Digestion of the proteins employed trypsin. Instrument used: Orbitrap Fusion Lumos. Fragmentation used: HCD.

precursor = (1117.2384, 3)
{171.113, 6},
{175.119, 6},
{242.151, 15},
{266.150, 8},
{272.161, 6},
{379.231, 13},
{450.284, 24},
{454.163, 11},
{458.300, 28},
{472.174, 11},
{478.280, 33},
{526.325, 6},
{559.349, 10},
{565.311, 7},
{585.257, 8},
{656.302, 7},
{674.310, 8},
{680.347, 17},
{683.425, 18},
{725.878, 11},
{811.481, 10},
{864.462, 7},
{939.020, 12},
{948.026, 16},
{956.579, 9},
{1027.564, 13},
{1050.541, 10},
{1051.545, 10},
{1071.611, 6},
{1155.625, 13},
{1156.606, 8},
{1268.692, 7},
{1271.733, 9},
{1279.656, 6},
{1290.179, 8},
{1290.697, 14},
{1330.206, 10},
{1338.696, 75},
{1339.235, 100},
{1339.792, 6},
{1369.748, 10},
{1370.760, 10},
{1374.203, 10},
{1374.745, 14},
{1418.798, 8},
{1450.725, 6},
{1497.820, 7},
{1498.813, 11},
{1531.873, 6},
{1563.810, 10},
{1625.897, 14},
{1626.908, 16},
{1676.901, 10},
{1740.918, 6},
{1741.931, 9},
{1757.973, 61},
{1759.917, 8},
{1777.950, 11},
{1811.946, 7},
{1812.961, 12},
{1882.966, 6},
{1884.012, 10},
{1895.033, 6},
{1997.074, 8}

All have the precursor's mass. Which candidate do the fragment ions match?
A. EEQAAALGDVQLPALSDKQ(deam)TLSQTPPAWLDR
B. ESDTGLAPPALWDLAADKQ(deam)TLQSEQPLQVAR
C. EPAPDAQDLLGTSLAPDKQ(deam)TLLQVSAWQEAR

B, i.e. ESDTGLAPPALWDLAADKQ(deam)TLQSEQPLQVAR.

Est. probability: 0.90
Ions assigned:
y24++ 1338.696
y6 683.425
internal PPALWD 680.347
y14 1626.908
internal GLA 242.151
y9 1027.564
y10 1155.625
y16 1812.961
b5-H2O 472.174
y13 1498.813
y7 811.481
y25++ 1374.203
y24-NH3++ 1330.206
y17 1884.012
y12 isotope 1370.760
y12 1369.748
y15 1741.931
y18 1997.074
b6-H2O 585.257
internal APP 266.150
y23++ 1290.179
b7 674.310
b7-H2O 656.302
y11 1268.692
y1 175.119
internal TGL 272.161